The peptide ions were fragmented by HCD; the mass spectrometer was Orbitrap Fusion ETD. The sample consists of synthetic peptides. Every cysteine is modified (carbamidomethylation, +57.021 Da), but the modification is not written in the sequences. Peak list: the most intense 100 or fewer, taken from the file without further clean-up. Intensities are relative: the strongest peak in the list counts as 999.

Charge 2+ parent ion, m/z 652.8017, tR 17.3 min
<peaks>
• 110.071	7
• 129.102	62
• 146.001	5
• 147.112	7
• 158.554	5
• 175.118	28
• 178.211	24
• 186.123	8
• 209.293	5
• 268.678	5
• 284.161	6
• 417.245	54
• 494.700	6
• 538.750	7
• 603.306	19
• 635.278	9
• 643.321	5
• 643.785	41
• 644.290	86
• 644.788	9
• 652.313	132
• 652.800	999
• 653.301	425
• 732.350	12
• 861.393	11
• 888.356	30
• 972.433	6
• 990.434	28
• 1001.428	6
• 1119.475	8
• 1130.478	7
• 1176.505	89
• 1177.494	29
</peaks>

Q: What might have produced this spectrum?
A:
1. KGEEEEADLER [0.99]

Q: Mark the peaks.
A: 652.80: p(2+), 653.30: p(2+)+i, 1176.51: y10, 644.29: p-17(2+), 417.25: y3, 888.36: b8, 1177.49: y10+i, 175.12: y1, 990.43: y8, 603.31: y5, 732.35: y6, 861.39: y7, 644.79: p-17(2+)+i, 1119.48: y9, 186.12: b2, 1130.48: b10

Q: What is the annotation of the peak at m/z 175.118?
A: The peak at m/z 175.118 comes from y1, that is, the last residue (R), charge 1+.

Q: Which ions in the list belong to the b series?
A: b2, b8 and b10.